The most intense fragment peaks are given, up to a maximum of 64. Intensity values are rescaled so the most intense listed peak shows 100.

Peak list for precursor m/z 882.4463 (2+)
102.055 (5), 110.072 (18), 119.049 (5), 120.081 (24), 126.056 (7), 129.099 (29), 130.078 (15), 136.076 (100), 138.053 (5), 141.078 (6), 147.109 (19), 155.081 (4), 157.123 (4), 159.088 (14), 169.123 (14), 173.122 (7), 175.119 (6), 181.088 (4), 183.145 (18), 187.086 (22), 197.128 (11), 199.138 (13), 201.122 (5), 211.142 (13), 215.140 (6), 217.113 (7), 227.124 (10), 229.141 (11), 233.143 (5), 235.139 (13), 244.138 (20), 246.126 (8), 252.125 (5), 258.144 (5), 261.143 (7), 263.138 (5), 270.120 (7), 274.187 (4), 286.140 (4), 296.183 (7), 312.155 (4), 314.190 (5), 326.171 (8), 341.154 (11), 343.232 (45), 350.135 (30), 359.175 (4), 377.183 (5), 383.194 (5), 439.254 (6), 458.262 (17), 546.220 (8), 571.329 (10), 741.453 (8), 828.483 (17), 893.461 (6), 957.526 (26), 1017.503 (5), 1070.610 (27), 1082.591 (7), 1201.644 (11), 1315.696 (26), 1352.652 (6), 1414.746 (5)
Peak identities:
y3 +PVK 343.232
y4 +D 458.262
y7 +GII 741.453
y8 +S 828.483
y9 +E 957.526
y10 +L 1070.610
y11 +M 1201.644
y12 +N 1315.696
y13 +V 1414.746
b3 +GEY 350.135
b5-NH3 546.220
internal-PV 197.128
internal-SGI 258.144
internal-YV 263.138
internal-DPV 312.155
internal-IDP 326.171
internal-NML 359.175
internal-YVN 377.183
internal-IIDP 439.254
E immonium 102.055
Y immonium 136.076
Candidate sequences:
- GEYVNMLESGIIDPVK | confident
Precursor mass error: -1.8 ppm; Bond coverage: 9 of 15; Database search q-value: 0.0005; Protein: Chaperonin GroEL (groEL, A8FMS6); Protein's organism: Campylobacter jejuni; Residues the ladder does not order: G1-Y3, G10-I12, P14-K16

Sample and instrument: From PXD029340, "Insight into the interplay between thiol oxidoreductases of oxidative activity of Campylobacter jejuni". Material from Campylobacter jejuni subsp. jejuni 81116 was analysed. Periplasmic extracts (TSE osmotic shock), TCA precipitation, TCEP reduction, MMTS blocking, trypsin digestion, Oasis SPE; nanoAcquity UPLC BEH C18 (160 min ACN gradient) coupled to Q Exactive; pooled samples also measured in three m/z ranges. Peptides were generated by digestion with trypsin. Instrument | Q Exactive.